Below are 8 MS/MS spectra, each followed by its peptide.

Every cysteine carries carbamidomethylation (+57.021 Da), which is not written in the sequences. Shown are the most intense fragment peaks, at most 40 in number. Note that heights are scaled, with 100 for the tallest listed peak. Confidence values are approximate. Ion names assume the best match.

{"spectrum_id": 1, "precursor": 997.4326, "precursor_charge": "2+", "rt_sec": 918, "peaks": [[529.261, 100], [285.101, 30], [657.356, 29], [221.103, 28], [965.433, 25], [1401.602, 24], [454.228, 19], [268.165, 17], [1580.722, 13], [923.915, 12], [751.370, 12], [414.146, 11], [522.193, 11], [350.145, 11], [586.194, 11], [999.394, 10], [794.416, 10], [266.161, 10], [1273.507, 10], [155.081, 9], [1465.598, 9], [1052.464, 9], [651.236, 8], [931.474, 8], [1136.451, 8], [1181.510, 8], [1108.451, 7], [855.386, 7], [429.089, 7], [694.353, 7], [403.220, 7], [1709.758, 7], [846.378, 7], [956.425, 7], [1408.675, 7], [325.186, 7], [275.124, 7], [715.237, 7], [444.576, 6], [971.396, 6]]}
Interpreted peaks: 529.261 y6 | 285.101 b2 | 657.356 y7 | 221.103 b2-64 | 965.433 precursor-64^2 | 1401.602 b13-64 | 454.228 int PGLGE | 268.165 int PGL | 1580.722 y16 | 923.915 y18^2 | 414.146 b3 | 522.193 b5-64 | 350.145 b3-64 | 586.194 b5 | 999.394 b10-64 | 794.416 y8 | 266.161 int HK | 1273.507 b12-64 | 155.081 int GP | 1465.598 b13 | 651.236 b6-64 | 931.474 y9 | 1136.451 b11-64 | 855.386 y17^2 | 694.353 int PGHHHK | 403.220 int HHK | 1709.758 y17 | 846.378 y17-18^2 | 1408.675 y14 | 325.186 int PGLG | 275.124 int HH | 715.237 b6
First choice: M[Oxidation]HEGDEGPGHHHKPGLGEG
Estimated probability: 99%
Chemical formula: C82H120N28O29S
Calculated monoisotopic mass: 1992.8497 Da
Intensity explained: 89%
Neutral mass: 1992.851 Da

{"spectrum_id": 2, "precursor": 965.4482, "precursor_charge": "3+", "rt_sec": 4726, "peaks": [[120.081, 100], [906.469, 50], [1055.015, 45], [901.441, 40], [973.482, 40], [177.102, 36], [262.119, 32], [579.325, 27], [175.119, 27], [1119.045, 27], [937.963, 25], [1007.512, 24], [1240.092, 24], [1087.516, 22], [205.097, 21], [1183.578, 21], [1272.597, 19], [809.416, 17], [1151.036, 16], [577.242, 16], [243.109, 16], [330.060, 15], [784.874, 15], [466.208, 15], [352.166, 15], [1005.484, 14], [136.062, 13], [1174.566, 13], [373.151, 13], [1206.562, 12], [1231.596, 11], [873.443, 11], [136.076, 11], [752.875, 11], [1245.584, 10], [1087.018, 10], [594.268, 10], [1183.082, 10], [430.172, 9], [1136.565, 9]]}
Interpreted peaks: 120.081 immonium F | 906.469 y7 | 1055.015 y17-64^2 | 973.482 y16-64^2 | 177.102 a2 | 262.119 int FN | 579.325 y4 | 175.119 y1 | 1119.045 y18-64^2 | 1007.512 y8 | 1087.516 y17^2 iso1 | 205.097 b2 | 809.416 y6 | 1151.036 y18^2 | 577.242 b5-17 | 243.109 int NQ | 784.874 y12^2 | 466.208 b4 | 352.166 b3 | 1005.484 y16^2 | 1206.562 y19-17^2 | 136.076 immonium Y | 752.875 y12-64^2 | 1087.018 y17^2 | 594.268 b5 | 1136.565 y9
First choice: GFFNQQYAEQLRM[Oxidation]EETPTEYLQR
Estimated probability: 99%
Chemical formula: C127H188N34O42S
Calculated monoisotopic mass: 2893.3341 Da
Intensity explained: 73%
Neutral mass: 2893.323 Da

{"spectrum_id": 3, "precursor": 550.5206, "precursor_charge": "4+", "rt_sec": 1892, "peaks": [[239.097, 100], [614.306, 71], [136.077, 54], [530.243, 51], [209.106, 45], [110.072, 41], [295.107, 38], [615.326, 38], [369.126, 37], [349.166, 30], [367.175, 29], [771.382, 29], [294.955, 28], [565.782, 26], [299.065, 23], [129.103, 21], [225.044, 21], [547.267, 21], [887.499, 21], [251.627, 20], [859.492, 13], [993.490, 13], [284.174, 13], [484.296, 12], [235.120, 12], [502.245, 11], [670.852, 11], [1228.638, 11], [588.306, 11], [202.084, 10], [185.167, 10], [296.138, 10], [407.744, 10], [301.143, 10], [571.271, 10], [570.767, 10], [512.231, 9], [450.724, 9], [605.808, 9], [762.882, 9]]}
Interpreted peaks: 614.306 y10^2 | 136.077 immonium Y | 530.243 b5 | 209.106 b2 | 110.072 immonium H | 615.326 y5 | 349.166 b4-18 | 367.175 b4 | 771.382 y13^2 | 565.782 y9^2 | 129.103 y1-18 | 993.490 y8 | 284.174 y2 | 484.296 y4 | 235.120 int PH | 502.245 a5 | 670.852 y11^2 | 202.084 int SN | 296.138 b3 | 512.231 b5-18 | 762.882 y13-17^2
First choice: AHSAYQSNLPHNYTMTVHK
Estimated probability: 99%
Chemical formula: C96H143N29O29S
Calculated monoisotopic mass: 2198.0327 Da
Intensity explained: 57%
Neutral mass: 2198.053 Da

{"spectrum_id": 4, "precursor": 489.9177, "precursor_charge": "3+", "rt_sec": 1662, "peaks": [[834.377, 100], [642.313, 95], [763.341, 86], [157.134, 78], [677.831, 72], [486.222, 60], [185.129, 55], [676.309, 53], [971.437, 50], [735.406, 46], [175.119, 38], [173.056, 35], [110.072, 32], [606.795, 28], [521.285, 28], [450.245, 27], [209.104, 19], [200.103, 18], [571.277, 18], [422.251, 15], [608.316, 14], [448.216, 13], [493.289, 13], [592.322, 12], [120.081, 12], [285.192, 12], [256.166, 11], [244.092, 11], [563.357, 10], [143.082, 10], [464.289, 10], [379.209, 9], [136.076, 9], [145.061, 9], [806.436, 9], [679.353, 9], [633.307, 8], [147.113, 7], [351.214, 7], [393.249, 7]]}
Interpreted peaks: 834.377 y8 | 642.313 y13^2 | 763.341 y7 | 157.134 a2 | 677.831 y14^2 | 486.222 y9^2 | 185.129 b2 | 676.309 y6 | 971.437 y9 | 175.119 y1 | 110.072 immonium H | 606.795 y12^2 | 209.104 int HA | 200.103 int AAG | 571.277 y11^2 | 448.216 y4 | 256.166 b3 | 143.082 int AA | 379.209 int AGLH | 633.307 y13-18^2
First choice: LAAAGLHASPMSADR
Estimated probability: 99%
Chemical formula: C61H102N20O20S
Calculated monoisotopic mass: 1466.7300 Da
Intensity explained: 74%
Neutral mass: 1466.731 Da

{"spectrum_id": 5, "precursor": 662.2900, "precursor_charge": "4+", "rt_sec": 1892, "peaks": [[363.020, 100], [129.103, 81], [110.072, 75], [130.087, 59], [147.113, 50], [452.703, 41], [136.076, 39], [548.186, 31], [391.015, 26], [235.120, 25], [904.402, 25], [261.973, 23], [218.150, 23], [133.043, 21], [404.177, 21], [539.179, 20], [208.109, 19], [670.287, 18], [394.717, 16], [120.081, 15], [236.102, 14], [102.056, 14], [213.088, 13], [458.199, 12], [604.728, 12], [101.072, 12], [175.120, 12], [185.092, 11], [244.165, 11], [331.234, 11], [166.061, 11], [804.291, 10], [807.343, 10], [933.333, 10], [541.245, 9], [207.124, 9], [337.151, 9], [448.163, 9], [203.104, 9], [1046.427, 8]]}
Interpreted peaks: 129.103 y1-18 | 110.072 immonium H | 130.087 y1-17 | 147.113 y1 | 452.703 y7^2 | 136.076 immonium Y | 904.402 y7 | 218.150 y2 | 133.043 immonium C(cam) | 404.177 y6^2 | 670.287 y5 | 102.056 immonium E | 807.343 y6 | 541.245 y4
First choice: KTYETTLEKCCAAADPHECYAK
Estimated probability: 90%
Chemical formula: C111H172N30O39S3
Calculated monoisotopic mass: 2645.1560 Da
Intensity explained: 51%
Neutral mass: 2645.131 Da

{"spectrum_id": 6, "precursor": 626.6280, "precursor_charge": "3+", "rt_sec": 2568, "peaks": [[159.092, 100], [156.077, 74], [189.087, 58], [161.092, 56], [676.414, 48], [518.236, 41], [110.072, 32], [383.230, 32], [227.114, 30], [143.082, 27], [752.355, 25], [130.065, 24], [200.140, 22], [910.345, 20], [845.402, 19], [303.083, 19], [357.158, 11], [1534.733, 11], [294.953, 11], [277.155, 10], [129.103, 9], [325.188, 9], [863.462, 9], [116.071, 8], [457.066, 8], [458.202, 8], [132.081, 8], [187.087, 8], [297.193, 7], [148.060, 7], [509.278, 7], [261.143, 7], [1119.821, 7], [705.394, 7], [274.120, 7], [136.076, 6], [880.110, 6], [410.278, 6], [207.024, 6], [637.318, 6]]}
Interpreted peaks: 159.092 immonium W | 156.077 y1 | 189.087 b2 | 161.092 a2 | 518.236 y4 | 110.072 immonium H | 227.114 y2 | 752.355 y12^2 | 845.402 y13^2 | 357.158 b3-18 | 277.155 int IY | 458.202 b4-18 | 274.120 int SW | 136.076 immonium Y | 637.318 y10^2
First choice: TSWTEEEDRIIYQAH
Estimated probability: 90%
Chemical formula: C82H120N22O29
Calculated monoisotopic mass: 1876.8592 Da
Intensity explained: 59%
Neutral mass: 1876.862 Da

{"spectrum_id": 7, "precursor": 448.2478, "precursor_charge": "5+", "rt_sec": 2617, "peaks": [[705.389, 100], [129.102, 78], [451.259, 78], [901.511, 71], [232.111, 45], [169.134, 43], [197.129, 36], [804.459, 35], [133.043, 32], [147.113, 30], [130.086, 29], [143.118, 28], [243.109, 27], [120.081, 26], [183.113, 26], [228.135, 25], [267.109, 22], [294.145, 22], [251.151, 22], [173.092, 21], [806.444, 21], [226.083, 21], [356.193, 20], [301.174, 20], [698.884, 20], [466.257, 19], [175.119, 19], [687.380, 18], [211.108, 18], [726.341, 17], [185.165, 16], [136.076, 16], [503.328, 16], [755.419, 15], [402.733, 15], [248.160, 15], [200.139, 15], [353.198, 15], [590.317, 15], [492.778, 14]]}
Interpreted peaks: 705.389 y6 | 129.102 y1-18 | 451.259 y8^2 | 901.511 y8 | 169.134 int PV-28 | 197.129 int PV | 804.459 y7 | 133.043 immonium C(cam) | 147.113 y1 | 130.086 y1-17 | 243.109 int NQ | 228.135 b2 | 267.109 int HE | 251.151 int LH | 356.193 b3 | 301.174 y8^3 | 698.884 y12^2 | 466.257 y12^3 | 687.380 y6-18 | 211.108 b2-17 | 503.328 y4 | 755.419 y13^2 | 402.733 y7^2 | 248.160 y2 | 200.139 a2 | 353.198 y6^2 | 590.317 y15^3 | 492.778 y9-18^2
First choice: LNQLCVLHEKTPVSDRVTK
Estimated probability: 99%
Chemical formula: C96H165N29O30S
Calculated monoisotopic mass: 2236.1998 Da
Intensity explained: 76%
Neutral mass: 2236.203 Da

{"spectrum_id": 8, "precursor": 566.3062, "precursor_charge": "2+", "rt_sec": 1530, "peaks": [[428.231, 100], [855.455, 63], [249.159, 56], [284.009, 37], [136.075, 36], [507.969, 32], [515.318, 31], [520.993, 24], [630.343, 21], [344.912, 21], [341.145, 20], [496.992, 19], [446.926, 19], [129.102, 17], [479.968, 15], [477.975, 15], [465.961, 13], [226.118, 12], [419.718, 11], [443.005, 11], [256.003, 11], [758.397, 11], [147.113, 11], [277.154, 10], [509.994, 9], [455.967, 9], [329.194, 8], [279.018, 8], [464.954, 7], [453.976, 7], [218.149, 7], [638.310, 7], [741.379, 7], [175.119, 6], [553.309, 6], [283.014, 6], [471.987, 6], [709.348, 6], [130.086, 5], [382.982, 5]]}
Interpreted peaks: 428.231 y8^2 | 855.455 y8 | 249.159 a2 | 136.075 immonium Y | 515.318 y5 | 630.343 y6 | 341.145 int PQD | 129.102 y1-18 | 226.118 int PQ | 419.718 y8-17^2 | 758.397 y7 | 147.113 y1 | 277.154 b2 | 218.149 y2 | 638.310 int PQDPTV | 741.379 y7-17 | 130.086 y1-17
First choice: YLPQDPTVAK
Estimated probability: 99%
Chemical formula: C52H82N12O16
Calculated monoisotopic mass: 1130.5972 Da
Intensity explained: 58%
Neutral mass: 1130.598 Da

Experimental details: Organism: Homo sapiens. The fragments were produced by HCD.